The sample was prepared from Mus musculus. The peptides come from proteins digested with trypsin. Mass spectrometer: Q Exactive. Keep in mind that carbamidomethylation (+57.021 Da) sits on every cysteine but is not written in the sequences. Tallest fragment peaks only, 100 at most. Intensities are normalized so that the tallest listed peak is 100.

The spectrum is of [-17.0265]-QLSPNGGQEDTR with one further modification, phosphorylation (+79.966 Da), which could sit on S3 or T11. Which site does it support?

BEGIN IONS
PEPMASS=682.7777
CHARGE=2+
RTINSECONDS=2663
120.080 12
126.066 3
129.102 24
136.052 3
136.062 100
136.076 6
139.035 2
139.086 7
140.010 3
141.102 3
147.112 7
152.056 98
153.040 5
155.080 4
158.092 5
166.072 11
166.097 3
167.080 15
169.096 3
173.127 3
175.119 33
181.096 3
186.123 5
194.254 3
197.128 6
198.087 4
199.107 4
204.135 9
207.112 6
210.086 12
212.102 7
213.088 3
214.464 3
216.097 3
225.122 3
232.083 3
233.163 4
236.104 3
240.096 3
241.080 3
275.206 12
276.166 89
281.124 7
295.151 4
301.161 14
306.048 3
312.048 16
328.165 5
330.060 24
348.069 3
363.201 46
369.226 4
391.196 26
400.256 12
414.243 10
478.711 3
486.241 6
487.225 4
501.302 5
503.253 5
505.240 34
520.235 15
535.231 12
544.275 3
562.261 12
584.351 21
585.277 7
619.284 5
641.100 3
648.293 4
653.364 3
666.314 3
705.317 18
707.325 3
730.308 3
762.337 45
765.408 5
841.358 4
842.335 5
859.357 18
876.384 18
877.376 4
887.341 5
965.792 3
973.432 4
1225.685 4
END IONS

The answer is S3, corresponding to [-17.0265]-QLS[+79.9663]PNGGQEDTR. Take y(2) at 276.166, y(6) at 705.317 and y(7) at 762.337: this evidence fits S3 and not T11.

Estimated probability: 0.99
Peak labels: 175.12: y(1) | 276.17: y(2) | 391.20: y(3) | 520.24: y(4) | 648.29: y(5) | 705.32: y(6) | 762.34: y(7) | 876.38: y(8) | 973.43: y(9) | 487.23: y(9)(2+) | 225.12: b(2) | 158.09: y(1)-NH3 | 859.36: y(8)-NH3 | 478.71: y(9)-NH3(2+) | 207.11: b(2)-H2O | 505.24: b(5)-H3PO4 | 562.26: b(6)-H3PO4 | 619.28: b(7)-H3PO4 | 197.13: a(2)